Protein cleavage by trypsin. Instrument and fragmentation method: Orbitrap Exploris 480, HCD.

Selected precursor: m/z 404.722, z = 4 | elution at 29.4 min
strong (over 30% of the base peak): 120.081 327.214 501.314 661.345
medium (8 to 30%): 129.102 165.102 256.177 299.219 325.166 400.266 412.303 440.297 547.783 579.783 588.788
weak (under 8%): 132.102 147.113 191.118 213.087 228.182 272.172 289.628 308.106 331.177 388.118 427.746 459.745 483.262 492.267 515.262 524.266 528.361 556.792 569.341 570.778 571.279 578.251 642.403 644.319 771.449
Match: RVALEEM(+15.99)ENKPRK
How sure: 99%
Formula: C67H118N22O22S; Calculated monoisotopic mass: 1614.8512 Da; Share of listed intensity explained: 61%; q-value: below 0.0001; Residues whose order the peaks leave open: R1-V2, P11-R12
Ion assignments: 120.08 b2-NH3^2, 327.21 b3, 440.30 b4, 299.22 a3, 400.27 y3, 579.78 y9-H2O^2, 256.18 b2, 588.79 y9^2, 129.10 y1-H2O, 412.30 a4, 524.27 y8^2, 459.75 y7^2, 492.27 y8-CH4SO^2, 556.79 y9-CH4SO^2, 569.34 b5, 228.18 a2, 642.40 y5, 528.36 y4, 147.11 y1, 427.75 y7-CH4SO^2, 515.26 y8-H2O^2, 771.45 y6